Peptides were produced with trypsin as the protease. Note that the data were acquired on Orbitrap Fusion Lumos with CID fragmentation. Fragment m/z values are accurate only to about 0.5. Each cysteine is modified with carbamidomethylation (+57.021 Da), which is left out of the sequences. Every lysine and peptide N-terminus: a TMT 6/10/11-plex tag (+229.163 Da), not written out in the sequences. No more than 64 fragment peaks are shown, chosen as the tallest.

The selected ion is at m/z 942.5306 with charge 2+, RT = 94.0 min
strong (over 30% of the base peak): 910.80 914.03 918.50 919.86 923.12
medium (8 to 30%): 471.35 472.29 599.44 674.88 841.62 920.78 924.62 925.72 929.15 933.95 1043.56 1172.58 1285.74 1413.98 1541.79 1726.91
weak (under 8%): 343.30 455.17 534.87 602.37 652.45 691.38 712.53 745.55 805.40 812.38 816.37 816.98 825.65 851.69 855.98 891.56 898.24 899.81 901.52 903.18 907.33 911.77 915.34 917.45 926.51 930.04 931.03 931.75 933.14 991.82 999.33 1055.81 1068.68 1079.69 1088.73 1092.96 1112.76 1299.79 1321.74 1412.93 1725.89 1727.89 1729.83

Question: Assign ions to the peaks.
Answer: 472.29 is y4, 745.55 is y6 +CI, 816.37 is y7 +A, 1043.56 is y9 +NL, 1172.58 is y10 +E, 1285.74 is y11 +I, 1413.98 is y12 +Q, 1541.79 is y13 +Q, 343.30 is b1 +I, 471.35 is b2 +Q, 599.44 is b3 +Q, 712.53 is b4 +I, 841.62 is b5 +E, 1068.68 is b7 +NL, 1299.79 is b9 +AC, 1412.93 is b10 +I, 455.17 is y4-17

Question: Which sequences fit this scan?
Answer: IQQIENLACIPSLR
How sure: 0.99

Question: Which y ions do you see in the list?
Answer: y4, y6, y7, y9, y10, y11, y12 and y13.

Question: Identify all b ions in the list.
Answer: b1, b2, b3, b4, b5, b7, b9 and b10.

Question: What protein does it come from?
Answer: Leucine-rich repeat-containing protein 46 (LRRC46, Q96FV0), residues 78 to 91.

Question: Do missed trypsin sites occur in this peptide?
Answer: Missed cleavages: none.